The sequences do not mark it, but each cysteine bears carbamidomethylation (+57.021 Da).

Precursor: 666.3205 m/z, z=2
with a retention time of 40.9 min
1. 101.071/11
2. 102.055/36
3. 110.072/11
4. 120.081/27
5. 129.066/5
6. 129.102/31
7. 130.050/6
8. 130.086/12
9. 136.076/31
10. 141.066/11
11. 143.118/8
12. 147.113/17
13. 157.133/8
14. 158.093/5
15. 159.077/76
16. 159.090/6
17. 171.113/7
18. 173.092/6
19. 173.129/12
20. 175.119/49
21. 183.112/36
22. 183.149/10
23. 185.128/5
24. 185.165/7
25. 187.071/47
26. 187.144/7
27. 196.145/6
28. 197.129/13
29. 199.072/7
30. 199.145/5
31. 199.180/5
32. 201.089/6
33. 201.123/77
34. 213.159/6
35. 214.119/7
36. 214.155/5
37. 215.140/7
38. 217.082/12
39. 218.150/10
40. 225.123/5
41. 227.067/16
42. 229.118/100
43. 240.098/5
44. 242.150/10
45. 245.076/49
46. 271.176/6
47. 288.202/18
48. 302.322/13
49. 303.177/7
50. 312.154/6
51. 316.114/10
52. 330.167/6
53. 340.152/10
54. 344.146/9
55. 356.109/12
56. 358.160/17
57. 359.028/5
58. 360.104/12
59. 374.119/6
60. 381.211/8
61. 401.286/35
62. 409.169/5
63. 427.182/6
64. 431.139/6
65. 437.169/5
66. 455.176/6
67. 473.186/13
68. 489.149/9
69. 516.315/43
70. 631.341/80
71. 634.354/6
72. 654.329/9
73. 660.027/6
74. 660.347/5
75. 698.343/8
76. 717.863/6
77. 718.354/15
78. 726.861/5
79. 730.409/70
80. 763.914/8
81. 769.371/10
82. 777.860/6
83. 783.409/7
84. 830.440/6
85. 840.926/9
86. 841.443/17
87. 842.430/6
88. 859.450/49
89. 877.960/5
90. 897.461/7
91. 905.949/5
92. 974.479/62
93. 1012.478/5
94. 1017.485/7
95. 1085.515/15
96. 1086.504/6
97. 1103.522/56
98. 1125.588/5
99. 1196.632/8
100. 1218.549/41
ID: LDEDEVDDLLR [99%]
Mods: none
Calculated mass: 1330.6252 Da
Precursor error: +0.9 ppm
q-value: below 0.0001
Protein match: Calmodulin/ calcium-binding protein/ EF-Hand superfamily protein (QR46_4440, A0A132NND3)
Residues: 121-131
Species: Giardia duodenalis
Neutral mass: 1330.626 Da
Residues whose order the peaks leave open: none
Fragment assignments: {"229.118": "b2+", "631.341": "y5+", "201.123": "a2+", "730.409": "y6+", "974.479": "y8+", "1103.522": "y9+", "859.450": "y7+", "245.076": "DE internal", "175.119": "y1+", "516.315": "y4+", "1218.549": "y10+", "102.055": "immonium E", "401.286": "y3+", "288.202": "y2+", "358.160": "b3+", "841.443": "y7-H2O+", "227.067": "DE-H2O internal", "1085.515": "y9-H2O+", "473.186": "b4+", "217.082": "DE-CO internal", "356.109": "EDE-H2O internal", "360.104": "DED internal", "340.152": "b3-H2O+", "489.149": "DEDE internal", "344.146": "DEV internal", "455.176": "b4-H2O+", "374.119": "EDE internal", "330.167": "a3+", "1086.504": "y9-NH3+", "271.176": "y2-NH3+", "842.430": "y7-NH3+", "158.093": "y1-NH3+"}

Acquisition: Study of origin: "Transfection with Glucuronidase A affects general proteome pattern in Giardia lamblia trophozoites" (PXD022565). Origin (species): Giardia duodenalis assemblage B. Conditions of this sample: strain: WBC6; material: trophozoites; genotype: wild type (untransfected); medium: modified TYI-S-33. The protease here was trypsin. Fragmentation: HCD; instrument: Q Exactive HF.